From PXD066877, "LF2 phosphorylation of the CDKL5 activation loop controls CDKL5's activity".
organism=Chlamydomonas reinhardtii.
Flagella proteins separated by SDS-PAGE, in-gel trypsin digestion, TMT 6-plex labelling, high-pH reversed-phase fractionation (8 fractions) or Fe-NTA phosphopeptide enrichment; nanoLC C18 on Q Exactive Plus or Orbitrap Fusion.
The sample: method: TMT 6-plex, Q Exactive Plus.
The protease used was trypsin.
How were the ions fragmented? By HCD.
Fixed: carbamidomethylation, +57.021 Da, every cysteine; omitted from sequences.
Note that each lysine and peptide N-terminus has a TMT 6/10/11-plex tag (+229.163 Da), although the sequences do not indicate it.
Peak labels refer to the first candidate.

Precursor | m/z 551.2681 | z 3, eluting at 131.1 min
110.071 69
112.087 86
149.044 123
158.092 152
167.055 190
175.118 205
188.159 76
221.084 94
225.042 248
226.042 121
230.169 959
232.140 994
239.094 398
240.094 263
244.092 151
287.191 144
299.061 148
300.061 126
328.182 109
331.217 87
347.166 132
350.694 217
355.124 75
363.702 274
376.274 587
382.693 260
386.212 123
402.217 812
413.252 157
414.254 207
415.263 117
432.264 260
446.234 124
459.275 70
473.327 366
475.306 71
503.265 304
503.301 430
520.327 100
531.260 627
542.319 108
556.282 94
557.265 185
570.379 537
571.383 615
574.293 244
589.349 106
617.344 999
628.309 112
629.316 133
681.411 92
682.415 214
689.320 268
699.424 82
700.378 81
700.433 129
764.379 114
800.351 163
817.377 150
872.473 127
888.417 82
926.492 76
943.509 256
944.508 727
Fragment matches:
112.087,imm. R-17
158.092,y1-17
175.118,y1
230.169,tag ion
232.140,y2
331.217,b1
347.166,y3
414.254,b2-18
432.264,b2
446.234,y4
475.306,a3
503.301,b3
556.282,y5-18
557.265,y5-17
574.293,y5
589.349,a4
617.344,b4
689.320,y6
700.378,b5-64
764.379,b5
800.351,y7-17
817.377,y7
888.417,y8
Assignment: TTANM[Oxidation]AQDQVDGR
P(correct): 0.99
Other contenders: none found
Elemental formula: C62[13C]4H111N20[15N]O26S | Theoretical neutral mass: 1650.7834 Da | Precursor mass error: -0.6 ppm | Organism: Chlamydomonas reinhardtii | Measured neutral mass: 1650.782 Da | Order not fixed by the main ion series: none